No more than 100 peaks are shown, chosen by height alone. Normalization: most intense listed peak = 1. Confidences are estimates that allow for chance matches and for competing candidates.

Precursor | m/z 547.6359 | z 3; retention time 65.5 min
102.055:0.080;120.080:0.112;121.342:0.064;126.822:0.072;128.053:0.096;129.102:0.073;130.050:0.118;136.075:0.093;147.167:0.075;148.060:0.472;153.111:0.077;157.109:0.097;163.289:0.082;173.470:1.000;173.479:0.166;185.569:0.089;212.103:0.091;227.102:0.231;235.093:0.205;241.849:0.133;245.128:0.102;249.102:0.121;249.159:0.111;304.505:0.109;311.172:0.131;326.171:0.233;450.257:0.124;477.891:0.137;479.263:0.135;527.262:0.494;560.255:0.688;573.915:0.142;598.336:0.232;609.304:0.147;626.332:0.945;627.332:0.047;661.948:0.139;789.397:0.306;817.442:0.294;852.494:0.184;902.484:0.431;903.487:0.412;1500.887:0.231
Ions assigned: 102.055 -> imm E; 120.080 -> imm F; 130.050 -> y1-H2O; 148.060 -> y1; 212.103 -> int(PN); 227.102 -> int(PE); 235.093 -> y2; 245.128 -> b2; 311.172 -> int(PNV); 326.171 -> int(PEV); 479.263 -> int(PAPNV); 527.262 -> b5; 560.255 -> y5; 598.336 -> a6; 609.304 -> b6-NH3; 626.332 -> b6; 627.332 -> b6 M+1; 789.397 -> y7; 852.494 -> b8; 902.484 -> y8; 903.487 -> y8 M+1
Peptide matches:
- FPAPNVILTKPEVSE 99%
Monoisotopic mass: 1639.8821 Da | Intensity explained: 62% | Bond coverage: 8 of 14 | From protein: Intercellular adhesion molecule 1 (ICAM1, P05362) | Position in protein: 310-324 | Species: Homo sapiens | Precursor neutral mass: 1639.886 Da | Stretches of unproven order: F1-P2, A3-N5, T9-K10, P11-V13

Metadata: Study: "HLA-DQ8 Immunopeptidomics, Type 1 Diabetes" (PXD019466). Species of origin: Homo sapiens. Cells lysed, HLA-DQ purified with anti-DQ antibody (SPV-L3), peptides eluted with acetic acid, RP-HPLC fractionated, concatenated fractions analysed by nanoLC on Orbitrap Fusion, data-dependent acquisition. Recorded for this sample: material: B lymphoblastoid cells (EBV-transformed), HLA-DQ8 immunopurified peptides; extract: anti-HLA-DQ immunoaffinity, acid elution. The experiment did not involve protease digestion of the sample. The instrument in this experiment was Orbitrap Fusion.